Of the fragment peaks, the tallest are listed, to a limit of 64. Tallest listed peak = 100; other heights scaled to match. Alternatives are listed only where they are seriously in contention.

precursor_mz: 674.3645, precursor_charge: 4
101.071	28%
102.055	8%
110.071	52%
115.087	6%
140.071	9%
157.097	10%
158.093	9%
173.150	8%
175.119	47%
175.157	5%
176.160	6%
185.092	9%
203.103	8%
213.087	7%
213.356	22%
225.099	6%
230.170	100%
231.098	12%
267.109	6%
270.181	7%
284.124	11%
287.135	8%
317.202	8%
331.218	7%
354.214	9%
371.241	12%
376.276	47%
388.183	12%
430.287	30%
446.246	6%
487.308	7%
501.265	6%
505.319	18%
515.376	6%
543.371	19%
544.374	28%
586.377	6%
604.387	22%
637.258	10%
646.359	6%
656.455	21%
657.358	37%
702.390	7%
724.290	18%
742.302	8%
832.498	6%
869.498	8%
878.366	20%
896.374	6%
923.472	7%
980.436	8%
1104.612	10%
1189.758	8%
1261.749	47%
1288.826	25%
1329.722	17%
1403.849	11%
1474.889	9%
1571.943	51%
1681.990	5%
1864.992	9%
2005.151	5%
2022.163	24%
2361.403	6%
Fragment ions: 376.28 [y1] | 505.32 [y2] | 604.39 [y3] | 832.50 [y5] | 1189.76 [y6] | 1288.83 [y7] | 1403.85 [y8] | 1474.89 [y9] | 1571.94 [y10] | 231.10 [b2] | 742.30 [b7] | 896.37 [b9] | 487.31 [y2-H2O] | 586.38 [y3-H2O] | 1681.99 [y11-H2O] | 2022.16 [y15-H2O] | 213.09 [b2-H2O] | 637.26 [b6-H2O] | 724.29 [b7-H2O] | 878.37 [b9-H2O] | 923.47 [b16-NH3²⁺] | 102.06 [a1] | 203.10 [a2] | 157.10 [int GV] | 185.09 [int SP] | 225.10 [int HS] | 267.11 [int EH] | 284.12 [int PAD] | 869.50 [int PADVK(tmt)E] | 101.07 [Imm-Q] | 110.07 [Imm-H] | 230.17 [cleaved tag]
Match: ETGTEHSPGVQPADVK(tmt)EVVEK(tmt) (99%)
PTMs: a TMT 6/10/11-plex tag on K16 and a TMT 6/10/11-plex tag on K21; Chemical formula: C111[13C]8H194N28[15N]2O40; Precursor error: +0.4 ppm; Intensity explained: 57%; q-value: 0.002; Protein: Mth938 domain-containing protein (AAMDC, Q9H7C9); Position in protein: 40-60; Precursor neutral mass: 2693.429 Da

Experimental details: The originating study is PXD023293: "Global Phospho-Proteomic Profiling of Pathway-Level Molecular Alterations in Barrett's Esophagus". Species of origin: Homo sapiens. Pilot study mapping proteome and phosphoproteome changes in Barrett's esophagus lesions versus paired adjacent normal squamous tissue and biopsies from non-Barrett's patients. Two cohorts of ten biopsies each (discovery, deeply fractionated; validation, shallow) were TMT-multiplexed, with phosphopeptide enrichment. Sample details: material: esophageal biopsy; multiplexed: Barrett's esophagus, paired adjacent normal and non-Barrett's control biopsies. The proteins had been digested by trypsin. MS instrument: Q Exactive HF-X. Where isotope peaks gave a fragment's charge, it was converted to its singly charged m/z.